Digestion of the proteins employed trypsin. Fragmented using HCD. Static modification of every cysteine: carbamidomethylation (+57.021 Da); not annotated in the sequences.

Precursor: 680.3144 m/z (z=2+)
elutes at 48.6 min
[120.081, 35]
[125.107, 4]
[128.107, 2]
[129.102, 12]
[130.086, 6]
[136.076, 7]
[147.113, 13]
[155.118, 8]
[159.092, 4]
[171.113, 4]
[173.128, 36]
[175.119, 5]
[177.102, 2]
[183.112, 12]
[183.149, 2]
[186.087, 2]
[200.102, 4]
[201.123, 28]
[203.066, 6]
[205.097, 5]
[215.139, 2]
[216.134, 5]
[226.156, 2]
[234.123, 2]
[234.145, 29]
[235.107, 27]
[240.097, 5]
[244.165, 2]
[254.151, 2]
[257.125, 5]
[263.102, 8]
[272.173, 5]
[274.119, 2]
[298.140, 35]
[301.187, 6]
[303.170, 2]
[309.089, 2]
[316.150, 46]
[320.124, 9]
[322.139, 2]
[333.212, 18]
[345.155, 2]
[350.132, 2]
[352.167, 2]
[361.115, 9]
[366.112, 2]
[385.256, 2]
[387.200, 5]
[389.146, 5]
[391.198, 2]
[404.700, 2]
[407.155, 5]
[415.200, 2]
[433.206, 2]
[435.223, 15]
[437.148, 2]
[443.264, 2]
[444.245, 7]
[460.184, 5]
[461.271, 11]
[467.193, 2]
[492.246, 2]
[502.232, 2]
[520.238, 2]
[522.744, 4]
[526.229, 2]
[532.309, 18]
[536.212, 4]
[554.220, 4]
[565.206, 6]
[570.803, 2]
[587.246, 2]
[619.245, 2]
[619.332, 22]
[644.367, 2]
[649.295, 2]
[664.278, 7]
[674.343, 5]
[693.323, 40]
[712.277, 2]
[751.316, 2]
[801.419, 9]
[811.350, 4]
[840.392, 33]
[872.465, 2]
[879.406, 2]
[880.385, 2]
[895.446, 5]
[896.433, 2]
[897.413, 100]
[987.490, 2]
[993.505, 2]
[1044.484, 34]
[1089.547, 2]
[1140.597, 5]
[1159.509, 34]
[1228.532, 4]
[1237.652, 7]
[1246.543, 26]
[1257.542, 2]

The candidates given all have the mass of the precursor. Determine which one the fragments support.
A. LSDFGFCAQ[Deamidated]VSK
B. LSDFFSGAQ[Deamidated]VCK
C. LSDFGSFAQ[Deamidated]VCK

Choice A (LSDFGFCAQ[Deamidated]VSK).

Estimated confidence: 99%
Identified fragments: F immonium at 120.08, y1-H2O at 129.10, y1-NH3 at 130.09, y1 at 147.11, a2 at 173.13, FG-CO internal at 177.10, b2-H2O at 183.11, b2 at 201.12, SD internal at 203.07, FG internal at 205.10, y2-H2O at 216.13, y2 at 234.15, DF-CO internal at 235.11, DF internal at 263.10, b3-H2O at 298.14, b3 at 316.15, DFG internal at 320.12, y3 at 333.21, SDF internal at 350.13, FGF internal at 352.17, CAQ[Deamidated] internal at 361.12, SDFG internal at 407.16, y4-H2O at 444.25, CAQ[Deamidated]V internal at 460.18, DFGF internal at 467.19, a5 at 492.25, b5-H2O at 502.23, b5 at 520.24, y9^2 at 522.74, b6-H2O at 649.30, y6 at 693.32, y7 at 840.39, y8-H2O at 879.41, y8-NH3 at 880.39, y8 at 897.41, y9 at 1044.48, y10 at 1159.51, y11-H2O at 1228.53, y11 at 1246.54